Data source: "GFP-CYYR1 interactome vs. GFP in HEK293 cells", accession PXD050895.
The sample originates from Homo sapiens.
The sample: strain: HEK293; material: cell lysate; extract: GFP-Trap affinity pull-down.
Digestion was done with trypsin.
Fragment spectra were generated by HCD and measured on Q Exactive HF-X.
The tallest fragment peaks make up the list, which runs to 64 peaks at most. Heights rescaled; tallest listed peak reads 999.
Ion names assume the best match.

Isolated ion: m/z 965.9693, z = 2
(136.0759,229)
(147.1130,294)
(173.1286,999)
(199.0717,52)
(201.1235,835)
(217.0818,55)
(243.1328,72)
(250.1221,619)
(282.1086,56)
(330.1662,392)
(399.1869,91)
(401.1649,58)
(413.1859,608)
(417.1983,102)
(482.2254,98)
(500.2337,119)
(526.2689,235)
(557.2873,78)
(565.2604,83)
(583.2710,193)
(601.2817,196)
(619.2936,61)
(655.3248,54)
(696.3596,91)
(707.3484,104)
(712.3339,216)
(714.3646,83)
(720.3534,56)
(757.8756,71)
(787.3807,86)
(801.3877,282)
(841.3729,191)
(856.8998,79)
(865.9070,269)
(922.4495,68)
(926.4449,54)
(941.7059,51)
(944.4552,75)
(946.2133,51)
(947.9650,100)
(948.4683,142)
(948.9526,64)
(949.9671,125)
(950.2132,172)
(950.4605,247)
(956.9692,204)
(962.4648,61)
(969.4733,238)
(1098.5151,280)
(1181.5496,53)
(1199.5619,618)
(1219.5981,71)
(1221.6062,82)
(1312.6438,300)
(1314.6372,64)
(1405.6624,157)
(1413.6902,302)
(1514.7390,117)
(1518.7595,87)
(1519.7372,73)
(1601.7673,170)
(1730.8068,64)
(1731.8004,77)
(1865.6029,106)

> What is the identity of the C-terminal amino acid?
K = lysine.

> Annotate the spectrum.
- immonium Y, 136.0759
- y1, 147.1130
- a2, 173.1286
- internal-ES-H2O, 199.0717
- b2, 201.1235
- internal-ES, 217.0818
- internal-LE, 243.1328
- y2, 250.1221
- b3, 330.1662
- b4-H2O, 399.1869
- y3, 413.1859
- b4, 417.1983
- b5-H2O, 500.2337
- y4, 526.2689
- b6-H2O, 601.2817
- b6, 619.2936
- y12++, 707.3484
- y6, 712.3339
- b7-H2O, 714.3646
- y13++, 757.8756
- y14++, 801.3877
- y7, 841.3729
- y15-H2O++, 856.8998
- y15++, 865.9070
- y16++, 922.4495
- b9-H2O, 944.4552
- precursor-H2O++, 956.9692
- b9, 962.4648
- y8, 969.4733
- y9, 1098.5151
- y10-H2O, 1181.5496
- y10, 1199.5619
- b11, 1219.5981
- y11, 1312.6438
- b13, 1405.6624
- y12, 1413.6902
- y13, 1514.7390
- b14, 1518.7595
- y14, 1601.7673
- y15, 1730.8068
- y15 isotope, 1731.8004

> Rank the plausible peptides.
SLESTTLTEKEGEIYCK
Certainty: 99%

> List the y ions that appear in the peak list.
y1, y2, y3, y4, y6, y7, y8, y9, y10, y11, y12, y13, y14, y15 and y16.